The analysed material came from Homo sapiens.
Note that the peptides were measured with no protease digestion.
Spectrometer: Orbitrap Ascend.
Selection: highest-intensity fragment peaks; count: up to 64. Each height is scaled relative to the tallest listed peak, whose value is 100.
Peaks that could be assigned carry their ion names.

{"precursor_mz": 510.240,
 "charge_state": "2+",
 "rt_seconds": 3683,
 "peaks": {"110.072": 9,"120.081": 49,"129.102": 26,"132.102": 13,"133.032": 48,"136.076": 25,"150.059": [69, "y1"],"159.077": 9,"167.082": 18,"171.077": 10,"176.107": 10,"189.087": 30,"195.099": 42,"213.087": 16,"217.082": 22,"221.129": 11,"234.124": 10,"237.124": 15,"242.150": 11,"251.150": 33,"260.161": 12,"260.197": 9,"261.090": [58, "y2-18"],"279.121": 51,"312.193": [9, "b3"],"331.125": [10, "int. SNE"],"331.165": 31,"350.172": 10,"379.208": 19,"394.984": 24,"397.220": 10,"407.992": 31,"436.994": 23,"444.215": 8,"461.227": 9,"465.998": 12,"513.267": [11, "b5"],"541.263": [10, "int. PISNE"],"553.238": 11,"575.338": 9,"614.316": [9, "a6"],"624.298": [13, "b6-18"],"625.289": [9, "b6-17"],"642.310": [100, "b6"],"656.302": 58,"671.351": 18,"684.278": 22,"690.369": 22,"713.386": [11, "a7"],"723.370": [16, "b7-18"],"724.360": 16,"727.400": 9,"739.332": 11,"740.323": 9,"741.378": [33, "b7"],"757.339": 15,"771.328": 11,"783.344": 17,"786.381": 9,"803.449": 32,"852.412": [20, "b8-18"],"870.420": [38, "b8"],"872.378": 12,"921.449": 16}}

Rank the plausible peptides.
TPISNEVEM (98%)

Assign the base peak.
That peak, m/z 642.310, is b6: the first 6 residues (TPISNE), charge 1+.